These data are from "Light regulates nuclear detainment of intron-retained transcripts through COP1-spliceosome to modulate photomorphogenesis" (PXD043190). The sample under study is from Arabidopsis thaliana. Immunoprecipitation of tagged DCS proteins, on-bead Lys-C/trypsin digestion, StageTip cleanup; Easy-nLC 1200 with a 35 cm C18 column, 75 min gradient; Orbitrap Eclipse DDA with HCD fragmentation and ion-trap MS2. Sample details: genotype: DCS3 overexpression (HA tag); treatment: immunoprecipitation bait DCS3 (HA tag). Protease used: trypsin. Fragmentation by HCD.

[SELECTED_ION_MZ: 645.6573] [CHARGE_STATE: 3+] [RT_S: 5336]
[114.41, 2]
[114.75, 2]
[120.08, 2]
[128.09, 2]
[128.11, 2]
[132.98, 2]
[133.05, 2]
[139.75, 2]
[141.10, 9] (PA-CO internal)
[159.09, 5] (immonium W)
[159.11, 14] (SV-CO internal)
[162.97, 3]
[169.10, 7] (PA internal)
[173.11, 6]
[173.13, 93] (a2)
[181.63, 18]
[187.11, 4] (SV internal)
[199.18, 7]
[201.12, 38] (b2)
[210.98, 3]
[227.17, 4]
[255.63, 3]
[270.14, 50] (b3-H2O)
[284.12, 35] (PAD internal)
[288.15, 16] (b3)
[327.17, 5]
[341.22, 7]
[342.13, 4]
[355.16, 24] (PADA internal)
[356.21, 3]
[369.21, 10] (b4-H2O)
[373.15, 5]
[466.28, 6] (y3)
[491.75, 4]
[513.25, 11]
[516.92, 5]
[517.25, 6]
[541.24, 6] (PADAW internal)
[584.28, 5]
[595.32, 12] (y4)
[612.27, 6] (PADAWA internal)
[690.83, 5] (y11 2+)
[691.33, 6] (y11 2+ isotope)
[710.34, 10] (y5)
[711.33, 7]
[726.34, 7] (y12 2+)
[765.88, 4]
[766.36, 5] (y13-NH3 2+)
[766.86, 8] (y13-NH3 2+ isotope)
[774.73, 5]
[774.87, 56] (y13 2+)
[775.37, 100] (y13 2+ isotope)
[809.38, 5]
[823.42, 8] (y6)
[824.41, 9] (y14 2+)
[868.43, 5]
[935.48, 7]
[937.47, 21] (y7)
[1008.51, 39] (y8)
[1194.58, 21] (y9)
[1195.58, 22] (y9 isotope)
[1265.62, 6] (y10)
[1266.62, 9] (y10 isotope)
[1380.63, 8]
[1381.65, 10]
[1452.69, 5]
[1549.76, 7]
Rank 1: SLSVPADAWANLDEYRK (very strong)
Elemental formula: C86H131N23O28 | Theoretical neutral mass: 1933.9534 Da | Explained intensity: 79% | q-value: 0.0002 | Precursor neutral mass: 1933.950 Da